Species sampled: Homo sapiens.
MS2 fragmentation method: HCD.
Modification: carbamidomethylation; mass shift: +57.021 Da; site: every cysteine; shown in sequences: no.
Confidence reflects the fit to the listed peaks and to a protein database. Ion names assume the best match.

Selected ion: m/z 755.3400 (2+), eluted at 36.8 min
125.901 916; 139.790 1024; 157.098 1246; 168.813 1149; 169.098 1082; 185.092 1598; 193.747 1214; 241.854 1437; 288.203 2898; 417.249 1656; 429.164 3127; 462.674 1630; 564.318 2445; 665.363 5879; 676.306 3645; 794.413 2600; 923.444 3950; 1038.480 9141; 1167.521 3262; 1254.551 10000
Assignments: 288.203: y2, 417.249: y3, 564.318: y4, 665.363: y5, 794.413: y6, 923.444: y7, 1038.480: y8, 1167.521: y9, 1254.551: y10, 676.306: y11++, 157.098: internal-SP-CO, 185.092: internal-SP, 429.164: internal-PSED
Candidate peptides:
  ASPSEDEETFELR [99%]
Modifications: none | Calculated monoisotopic mass: 1508.6631 Da | Matched intensity: 86% | Backbone bonds with an ion: 10 of 12 | From protein: BTB/POZ domain-containing adapter for CUL3-mediated RhoA degradation protein 2 (TNFAIP1, Q13829) | Protein's organism: Homo sapiens | Precursor neutral mass: 1508.665 Da